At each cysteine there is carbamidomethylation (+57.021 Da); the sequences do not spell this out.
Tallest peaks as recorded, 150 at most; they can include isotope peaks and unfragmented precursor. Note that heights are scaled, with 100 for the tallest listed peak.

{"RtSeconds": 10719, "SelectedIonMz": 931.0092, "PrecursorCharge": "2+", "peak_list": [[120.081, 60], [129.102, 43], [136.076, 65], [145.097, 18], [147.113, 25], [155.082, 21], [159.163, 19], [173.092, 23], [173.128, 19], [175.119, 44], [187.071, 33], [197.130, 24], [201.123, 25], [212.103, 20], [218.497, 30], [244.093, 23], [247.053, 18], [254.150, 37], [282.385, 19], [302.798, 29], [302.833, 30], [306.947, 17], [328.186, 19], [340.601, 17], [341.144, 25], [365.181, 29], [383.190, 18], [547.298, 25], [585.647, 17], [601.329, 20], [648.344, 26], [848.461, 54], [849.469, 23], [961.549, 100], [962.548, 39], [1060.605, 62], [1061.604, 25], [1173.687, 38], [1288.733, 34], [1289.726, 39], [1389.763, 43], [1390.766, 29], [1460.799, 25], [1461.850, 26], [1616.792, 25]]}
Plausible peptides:
  EGITATDLVLTVTQMLR - 0.99
PTMs: none | Mass error: +0.6 ppm | Matched intensity: 48% | Bonds covered: 11 of 16 | From protein: Aconitate hydratase (acnA, B4EW11) | Position in protein: 260-276 | Protein's organism: Proteus mirabilis | Precursor neutral mass: 1860.004 Da | Residues the ladder does not order: E1-G2, I3-T4, T11-V12, Q14-L16
Peak assignments:
m/z 961.55: y8
m/z 1060.61: y9
m/z 848.46: y7
m/z 175.12: y1
m/z 1389.76: y12
m/z 962.55: y8 isotope
m/z 1289.73: y11 isotope
m/z 1173.69: y10
m/z 1288.73: y11
m/z 187.07: b2
m/z 1390.77: y12 isotope
m/z 648.34: y5
m/z 547.30: y4
m/z 1061.60: y9 isotope
m/z 1460.80: y13
m/z 849.47: y7 isotope
m/z 328.19: internal DLV
m/z 383.19: b4-H2O

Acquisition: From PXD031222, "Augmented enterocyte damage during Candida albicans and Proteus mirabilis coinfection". Organisms in this study: Candida albicans and Proteus mirabilis HI4320. The sample: strain: HI4320; medium: KBM cell culture medium; treatment: none (unconditioned medium); time: 5 h. Protease: trypsin. The mass spectrometer was Q Exactive HF.